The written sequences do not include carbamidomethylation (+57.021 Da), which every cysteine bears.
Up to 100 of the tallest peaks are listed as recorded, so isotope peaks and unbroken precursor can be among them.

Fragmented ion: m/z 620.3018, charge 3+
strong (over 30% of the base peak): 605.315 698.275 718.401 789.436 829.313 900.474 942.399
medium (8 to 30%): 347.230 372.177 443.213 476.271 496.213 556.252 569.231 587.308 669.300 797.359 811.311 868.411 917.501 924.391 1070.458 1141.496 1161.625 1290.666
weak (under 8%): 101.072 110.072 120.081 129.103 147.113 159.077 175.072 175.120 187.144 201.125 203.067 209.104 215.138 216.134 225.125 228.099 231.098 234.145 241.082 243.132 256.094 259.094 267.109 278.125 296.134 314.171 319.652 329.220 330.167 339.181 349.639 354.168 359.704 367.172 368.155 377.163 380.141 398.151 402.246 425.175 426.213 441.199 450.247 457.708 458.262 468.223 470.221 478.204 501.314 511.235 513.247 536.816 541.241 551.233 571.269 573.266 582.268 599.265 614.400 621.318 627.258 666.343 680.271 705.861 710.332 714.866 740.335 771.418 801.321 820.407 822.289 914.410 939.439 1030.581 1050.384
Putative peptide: DSASAHEMLQALEELSK
Assignment confidence: 99%
PTMs: none | Formula: C77H127N21O30S | Intensity explained: 83% | Bond coverage: 12 of 16 | Observed mass: 1857.884 Da | Order not fixed by the main ion series: D1-S2, A3-H6
Peaks accounted for: 147.11 [y1], 234.15 [y2], 347.23 [y3], 476.27 [y4], 605.32 [y5], 718.40 [y6], 359.70 [y6^2+], 789.44 [y7], 917.50 [y8], 1030.58 [y9], 1161.63 [y10], 1290.67 [y11], 203.07 [b2], 569.23 [b6], 698.28 [b7], 349.64 [b7^2+], 829.31 [b8], 942.40 [b9], 1070.46 [b10], 1141.50 [b11], 129.10 [y1-H2O], 216.13 [y2-H2O], 329.22 [y3-H2O], 458.26 [y4-H2O], 587.31 [y5-H2O], 771.42 [y7-H2O], 900.47 [y8-NH3], 450.25 [y8-H2O^2+], 820.41 [y15-NH3^2+], 256.09 [b3-H2O], 680.27 [b7-H2O], 811.31 [b8-H2O], 924.39 [b9-H2O], 175.07 [a2], 541.24 [a6], 801.32 [a8], 914.41 [a9], 159.08 [internal SA], 201.13 [internal LS], 209.10 [internal AH], 215.14 [internal LE-CO], 225.13 [internal LE-H2O], 231.10 [internal EE-CO], 241.08 [internal EE-H2O], 243.13 [internal LE], 259.09 [internal EE], 267.11 [internal HE], 278.13 [internal SAH-H2O], 296.13 [internal SAH], 314.17 [internal ALE], 330.17 [internal ELS], 354.17 [internal LEE-H2O], 367.17 [internal ASAH], 372.18 [internal LEE], 380.14 [internal HEM-H2O], 398.15 [internal HEM], 425.18 [internal SAHE], 443.21 [internal ALEE], 511.24 [internal HEML], 101.07 [immonium Q], 110.07 [immonium H]

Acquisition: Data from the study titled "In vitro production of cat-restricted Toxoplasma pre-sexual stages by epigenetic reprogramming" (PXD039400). Species in the dataset: Homo sapiens and Toxoplasma gondii RH. Experimental condition: strain: RH AP2XII-1 mAID / AP2XI-2 mAID; material: infected human foreskin fibroblast cells; genotype: AP2XII-1 and AP2XI-2 conditional double knockdown (auxin-inducible degron); treatment: indole-3-acetic acid (AP2 depletion); time: 48 h; medium: DMEM with 10% fetal bovine serum. Enzymatic digestion was performed using trypsin. For these measurements the instrument was Q Exactive HF.